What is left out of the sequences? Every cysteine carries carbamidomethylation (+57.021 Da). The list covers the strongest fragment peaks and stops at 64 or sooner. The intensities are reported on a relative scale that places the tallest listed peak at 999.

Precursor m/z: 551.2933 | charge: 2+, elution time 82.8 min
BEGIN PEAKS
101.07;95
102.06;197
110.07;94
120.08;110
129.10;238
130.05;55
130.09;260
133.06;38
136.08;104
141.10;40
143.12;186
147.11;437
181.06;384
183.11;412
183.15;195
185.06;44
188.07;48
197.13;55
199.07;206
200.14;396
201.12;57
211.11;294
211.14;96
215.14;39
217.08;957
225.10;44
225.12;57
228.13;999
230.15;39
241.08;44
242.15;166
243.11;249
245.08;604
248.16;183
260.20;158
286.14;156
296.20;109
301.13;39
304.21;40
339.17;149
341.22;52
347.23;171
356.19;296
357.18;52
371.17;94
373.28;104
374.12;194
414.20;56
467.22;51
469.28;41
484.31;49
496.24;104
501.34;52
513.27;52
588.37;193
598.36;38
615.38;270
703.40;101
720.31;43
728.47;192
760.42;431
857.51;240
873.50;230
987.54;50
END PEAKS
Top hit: DEELNQLLK
Reliability: near certain
Theoretical neutral mass: 1100.5714 Da; Precursor error: +0.6 ppm; Intensity explained: 41%; Backbone bonds with an ion: 7 of 8; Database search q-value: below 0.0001; Precursor neutral mass: 1100.572 Da; Specificity: one end was not made by the enzyme; Order not shown by the fragments: D1-E2
Ions assigned:
BEGIN PEAKS
101.07;95 "imm. Q"
102.06;197 "imm. E"
110.07;94 "?"
120.08;110 "?"
129.10;238 "y1-H2O"
130.05;55 "?"
130.09;260 "y1-NH3"
133.06;38 "?"
136.08;104 "?"
141.10;40 "?"
143.12;186 "?"
147.11;437 "y1"
181.06;384 "?"
183.11;412 "?"
183.15;195 "?"
185.06;44 "?"
188.07;48 "?"
197.13;55 "?"
199.07;206 "?"
200.14;396 "?"
201.12;57 "?"
211.11;294 "?"
211.14;96 "?"
215.14;39 "?"
217.08;957 "a2"
225.10;44 "?"
225.12;57 "?"
228.13;999 "?"
230.15;39 "?"
241.08;44 "?"
242.15;166 "?"
243.11;249 "?"
245.08;604 "b2"
248.16;183 "?"
260.20;158 "y2"
286.14;156 "?"
296.20;109 "?"
301.13;39 "?"
304.21;40 "?"
339.17;149 "int. ELN-H2O"
341.22;52 "?"
347.23;171 "?"
356.19;296 "int. LNQ"
357.18;52 "int. ELN"
371.17;94 "?"
373.28;104 "y3"
374.12;194 "b3"
414.20;56 "?"
467.22;51 "?"
469.28;41 "int. LNQL"
484.31;49 "y4-NH3"
496.24;104 "?"
501.34;52 "y4"
513.27;52 "?"
588.37;193 "?"
598.36;38 "y5-NH3"
615.38;270 "y5"
703.40;101 "?"
720.31;43 "?"
728.47;192 "y6"
760.42;431 "?"
857.51;240 "y7"
873.50;230 "?"
987.54;50 "?"
END PEAKS

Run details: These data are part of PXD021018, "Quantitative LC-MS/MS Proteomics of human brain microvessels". The analysed material came from Homo sapiens. The sample: material: brain microvessels; extract: tryptic peptides (FASP). Cleavage enzyme: trypsin. Instrument: Q Exactive HF; fragmentation: HCD.